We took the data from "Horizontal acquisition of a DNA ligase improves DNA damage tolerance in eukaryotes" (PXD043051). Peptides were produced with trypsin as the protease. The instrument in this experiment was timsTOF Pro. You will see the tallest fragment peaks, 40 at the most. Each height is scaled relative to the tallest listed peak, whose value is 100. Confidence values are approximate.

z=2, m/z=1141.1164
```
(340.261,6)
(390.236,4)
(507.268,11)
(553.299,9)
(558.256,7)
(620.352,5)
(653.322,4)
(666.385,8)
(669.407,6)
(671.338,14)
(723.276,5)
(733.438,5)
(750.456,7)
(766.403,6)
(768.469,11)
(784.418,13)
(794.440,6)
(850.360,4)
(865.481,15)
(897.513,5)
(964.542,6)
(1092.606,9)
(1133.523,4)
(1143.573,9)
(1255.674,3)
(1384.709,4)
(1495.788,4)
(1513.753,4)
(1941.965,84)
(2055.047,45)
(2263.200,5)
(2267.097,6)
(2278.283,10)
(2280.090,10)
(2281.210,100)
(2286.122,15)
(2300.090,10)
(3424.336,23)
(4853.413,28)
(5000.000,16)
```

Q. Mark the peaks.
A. 390.236 y4+ | 553.299 y5+ | 666.385 y6+ | 794.440 y7+ | 865.481 y8+ | 964.542 y9+ | 1092.606 y10+ | 1255.674 y11+ | 1384.709 y12+ | 1513.753 y13+ | 1941.965 y17+ | 2055.047 y18+ | 340.261 b3+ | 669.407 b6+ | 768.469 b7+ | 897.513 b8+ | 750.456 b7-H2O+ | 2281.210 precursor+ | 558.256 internal-PMTVE

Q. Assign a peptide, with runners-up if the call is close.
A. IILPMTVEEYQVAQLYATAK, probability 99%

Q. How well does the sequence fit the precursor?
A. The calculated m/z is 1141.1111, so the error is +4.7 ppm.